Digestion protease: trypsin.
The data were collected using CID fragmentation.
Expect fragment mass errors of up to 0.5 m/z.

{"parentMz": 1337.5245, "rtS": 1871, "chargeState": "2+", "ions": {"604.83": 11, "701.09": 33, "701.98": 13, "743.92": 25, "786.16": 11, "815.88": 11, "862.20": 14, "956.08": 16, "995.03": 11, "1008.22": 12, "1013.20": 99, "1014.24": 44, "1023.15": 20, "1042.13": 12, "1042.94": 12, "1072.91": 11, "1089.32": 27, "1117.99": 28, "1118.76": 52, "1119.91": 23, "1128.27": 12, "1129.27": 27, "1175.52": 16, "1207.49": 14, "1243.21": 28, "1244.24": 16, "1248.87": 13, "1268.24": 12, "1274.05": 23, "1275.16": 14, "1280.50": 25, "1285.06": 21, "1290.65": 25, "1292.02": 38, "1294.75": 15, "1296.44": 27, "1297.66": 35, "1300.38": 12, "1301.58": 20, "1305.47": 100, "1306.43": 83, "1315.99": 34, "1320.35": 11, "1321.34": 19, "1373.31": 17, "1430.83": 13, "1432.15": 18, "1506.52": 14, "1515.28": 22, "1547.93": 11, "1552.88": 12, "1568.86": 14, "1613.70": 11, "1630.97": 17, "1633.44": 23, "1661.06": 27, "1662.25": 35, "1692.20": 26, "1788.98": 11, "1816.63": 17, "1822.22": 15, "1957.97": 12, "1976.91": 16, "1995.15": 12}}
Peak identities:
- 701.09: y9+
- 1013.20: y13+
- 1128.27: y14+
- 1243.21: y15+
- 1633.44: y19+
- 1118.76: y27++
- 1315.99: b14+
- 1023.15: b11-H2O+
- 956.08: y12+ or a10+
- 701.98: y9+ M+1
- 1014.24: y13+ M+1
- 1244.24: y15+ M+1
Proposed sequence: M[Oxidation]YQGGAGGDMGGAM[Oxidation]DDDGPSAGGASGAGPK
Match confidence: more likely than not, 75%
Next best: MYQGGAGGDM[Oxidation]GGAM[Oxidation]DDDGPSAGGASGAGPK (less likely, 5%); M[Oxidation]YQGGAGGDM[Oxidation]GGAMDDDGPSAGGASGAGPK (less likely, 5%)
Measured neutral mass: 2673.034 Da